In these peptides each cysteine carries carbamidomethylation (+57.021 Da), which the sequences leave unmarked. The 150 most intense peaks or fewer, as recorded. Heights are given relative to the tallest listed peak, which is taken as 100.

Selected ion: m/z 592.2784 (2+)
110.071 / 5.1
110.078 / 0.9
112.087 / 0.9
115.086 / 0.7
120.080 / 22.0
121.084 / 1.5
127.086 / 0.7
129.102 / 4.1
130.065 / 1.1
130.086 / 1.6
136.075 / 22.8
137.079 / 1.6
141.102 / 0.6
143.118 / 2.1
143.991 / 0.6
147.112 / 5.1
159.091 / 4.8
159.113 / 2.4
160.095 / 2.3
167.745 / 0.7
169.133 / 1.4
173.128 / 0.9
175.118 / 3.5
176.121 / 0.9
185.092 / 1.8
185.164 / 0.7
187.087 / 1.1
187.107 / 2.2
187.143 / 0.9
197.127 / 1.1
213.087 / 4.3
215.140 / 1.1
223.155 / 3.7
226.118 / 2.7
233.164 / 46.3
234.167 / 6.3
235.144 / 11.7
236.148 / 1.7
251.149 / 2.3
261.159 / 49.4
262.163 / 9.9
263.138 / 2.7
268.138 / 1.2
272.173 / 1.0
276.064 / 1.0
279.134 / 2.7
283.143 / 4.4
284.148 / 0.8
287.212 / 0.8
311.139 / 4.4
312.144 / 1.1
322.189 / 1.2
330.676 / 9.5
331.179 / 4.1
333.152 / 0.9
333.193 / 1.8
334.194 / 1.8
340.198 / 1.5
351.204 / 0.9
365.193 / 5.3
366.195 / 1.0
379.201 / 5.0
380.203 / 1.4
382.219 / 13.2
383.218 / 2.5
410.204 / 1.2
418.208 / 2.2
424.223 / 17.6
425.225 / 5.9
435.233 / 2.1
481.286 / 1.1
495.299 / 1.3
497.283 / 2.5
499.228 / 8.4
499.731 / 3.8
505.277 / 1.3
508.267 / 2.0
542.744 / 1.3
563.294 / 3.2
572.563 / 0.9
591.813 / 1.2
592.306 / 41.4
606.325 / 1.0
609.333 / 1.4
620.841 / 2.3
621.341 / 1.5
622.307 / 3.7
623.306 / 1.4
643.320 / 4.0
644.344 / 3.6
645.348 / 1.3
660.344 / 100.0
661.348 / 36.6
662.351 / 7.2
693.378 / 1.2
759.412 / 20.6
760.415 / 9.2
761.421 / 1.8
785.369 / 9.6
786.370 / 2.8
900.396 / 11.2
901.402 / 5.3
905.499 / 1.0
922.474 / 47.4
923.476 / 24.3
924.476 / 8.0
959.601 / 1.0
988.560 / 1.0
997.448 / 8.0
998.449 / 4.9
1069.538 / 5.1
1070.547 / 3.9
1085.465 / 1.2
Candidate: VSPDYNWFR (0.99)
Elemental formula: C56H74N14O15; Explained intensity: 17%; Bonds covered: 8 of 8; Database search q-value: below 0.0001; Measured neutral mass: 1182.542 Da
Fragment matches: 112.087 = imm(R-NH3), 120.080 = imm(F), 121.084 = imm(F) isotope, 136.075 = imm(Y), 137.079 = imm(Y) isotope, 159.091 = imm(W), 159.113 = a2, 175.118 = y1, 176.121 = y1 isotope, 187.107 = b2, 322.189 = y2, 499.228 = y7++, 499.731 = y7++ isotope, 508.267 = y3, 542.744 = y8++, 622.307 = y4, 623.306 = y4 isotope, 785.369 = y5, 786.370 = y5 isotope, 900.396 = y6, 901.402 = y6 isotope, 997.448 = y7, 998.449 = y7 isotope

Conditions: Sample from Homo sapiens. The sample: material: retinal pigment epithelium, organelle-enriched fraction; clinical group: no AMD (Minnesota Grading System stage 1). Digest: trypsin. The data come from Orbitrap Fusion Lumos.